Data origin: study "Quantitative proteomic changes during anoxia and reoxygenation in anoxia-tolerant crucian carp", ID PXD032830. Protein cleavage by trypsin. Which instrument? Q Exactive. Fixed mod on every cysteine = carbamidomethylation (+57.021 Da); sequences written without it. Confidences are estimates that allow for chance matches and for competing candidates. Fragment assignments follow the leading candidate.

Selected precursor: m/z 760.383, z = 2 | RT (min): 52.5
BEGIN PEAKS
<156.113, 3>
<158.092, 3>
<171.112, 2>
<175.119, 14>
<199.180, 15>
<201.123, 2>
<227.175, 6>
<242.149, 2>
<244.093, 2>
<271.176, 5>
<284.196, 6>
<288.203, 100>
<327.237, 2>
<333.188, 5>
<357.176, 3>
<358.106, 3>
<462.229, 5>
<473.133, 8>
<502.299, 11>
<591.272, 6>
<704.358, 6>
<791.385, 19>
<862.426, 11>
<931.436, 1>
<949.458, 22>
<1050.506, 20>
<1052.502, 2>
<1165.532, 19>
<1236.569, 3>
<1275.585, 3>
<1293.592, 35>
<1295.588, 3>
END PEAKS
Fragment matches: y1 +R 175.12 | y3 +TG 333.19 | y4 +E 462.23 | y5 +E 591.27 | y6 +L 704.36 | y7 +S 791.39 | y8 +A 862.43 | y9 +S 949.46 | y10 +T 1050.51 | y11 +D 1165.53 | y12 +A 1236.57 | y13 +G 1293.59 | b2 +IL 227.18 | b3 +G 284.20 | y1-NH3 158.09 | y13-H2O 1275.59 | a2 199.18 | int. LG 171.11 | int. SL 201.12 | int. LGA 242.15 | int. GAD 244.09 | int. LGAD 357.18
Peptide: ILGADTSASLEETGR (99%)
Intensity explained: 60% | Backbone bonds with an ion: 12 of 14 | Observed mass: 1518.751 Da | Order not shown by the fragments: T13-G14